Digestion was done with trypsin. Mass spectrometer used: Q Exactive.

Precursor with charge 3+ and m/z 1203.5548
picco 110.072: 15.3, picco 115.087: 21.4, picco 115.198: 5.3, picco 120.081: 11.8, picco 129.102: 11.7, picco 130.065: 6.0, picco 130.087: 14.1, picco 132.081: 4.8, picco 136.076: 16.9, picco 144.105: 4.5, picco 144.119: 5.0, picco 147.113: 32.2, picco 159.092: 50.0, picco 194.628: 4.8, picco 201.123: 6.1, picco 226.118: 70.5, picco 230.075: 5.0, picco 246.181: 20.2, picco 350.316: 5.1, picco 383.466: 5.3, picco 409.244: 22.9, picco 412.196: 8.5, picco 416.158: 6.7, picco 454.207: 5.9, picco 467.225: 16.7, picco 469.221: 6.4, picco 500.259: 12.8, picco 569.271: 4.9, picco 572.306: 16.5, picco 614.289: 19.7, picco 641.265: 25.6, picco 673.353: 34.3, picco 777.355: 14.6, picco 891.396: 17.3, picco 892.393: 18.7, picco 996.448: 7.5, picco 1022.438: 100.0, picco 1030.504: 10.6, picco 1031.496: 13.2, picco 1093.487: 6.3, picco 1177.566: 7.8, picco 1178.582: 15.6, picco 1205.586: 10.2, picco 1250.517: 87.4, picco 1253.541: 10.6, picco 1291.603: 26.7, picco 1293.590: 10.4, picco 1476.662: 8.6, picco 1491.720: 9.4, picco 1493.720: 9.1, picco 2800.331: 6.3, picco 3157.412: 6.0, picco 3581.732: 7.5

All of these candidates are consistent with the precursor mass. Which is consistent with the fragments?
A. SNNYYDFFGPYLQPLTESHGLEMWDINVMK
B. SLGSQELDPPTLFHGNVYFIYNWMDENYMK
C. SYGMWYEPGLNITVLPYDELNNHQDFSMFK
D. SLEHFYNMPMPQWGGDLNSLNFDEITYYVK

Answer: D
Count of matched b and y ions: 1 for A, 2 for B, 1 for C and 16 for D.

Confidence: firm, 99%
Peaks accounted for: immonium H (110.072); immonium F (120.081); y1-H2O (129.102); y1-NH3 (130.087); immonium Y (136.076); y1 (147.113); immonium W (159.092); b2 (201.123); PQ internal (226.118); GGD internal (230.075); y2 (246.181); y3 (409.244); PQW internal (412.196); WGGD internal (416.158); PMPQ internal (454.207); b4 (467.225); PQWG internal (469.221); y4 (572.306); b5 (614.289); PQWGGD internal (641.265); y5 (673.353); b6 (777.355); b7 (891.396); b7 iso1 (892.393); b8 (1022.438); y8 (1030.504); y9 (1177.566); b10 (1250.517); y10 (1291.603); y12 (1491.720)